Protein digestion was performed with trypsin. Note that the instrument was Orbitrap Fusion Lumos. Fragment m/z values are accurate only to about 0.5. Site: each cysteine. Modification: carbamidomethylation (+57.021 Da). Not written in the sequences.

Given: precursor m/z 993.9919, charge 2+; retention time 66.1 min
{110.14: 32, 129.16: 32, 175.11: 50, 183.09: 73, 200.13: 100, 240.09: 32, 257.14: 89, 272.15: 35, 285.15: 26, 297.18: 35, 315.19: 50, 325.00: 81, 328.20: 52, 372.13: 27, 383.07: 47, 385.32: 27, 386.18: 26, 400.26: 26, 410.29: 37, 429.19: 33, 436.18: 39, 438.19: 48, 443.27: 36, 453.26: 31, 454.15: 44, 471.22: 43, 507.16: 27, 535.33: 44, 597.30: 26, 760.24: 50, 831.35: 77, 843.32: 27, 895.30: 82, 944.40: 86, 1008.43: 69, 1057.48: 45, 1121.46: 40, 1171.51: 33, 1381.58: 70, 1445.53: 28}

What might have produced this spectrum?
AQGVDAPLNIIACENM(+15.99)VR (0.99)

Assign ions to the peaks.
175.11	y1
183.09	b2-NH3
200.13	b2
240.09	b3-NH3
257.14	b3
328.20	a4
453.26	b5-H2O
454.15	b5-NH3
471.22	b5
535.33	y4
895.30	y7
1008.43	y8
1121.46	y9
1445.53	y12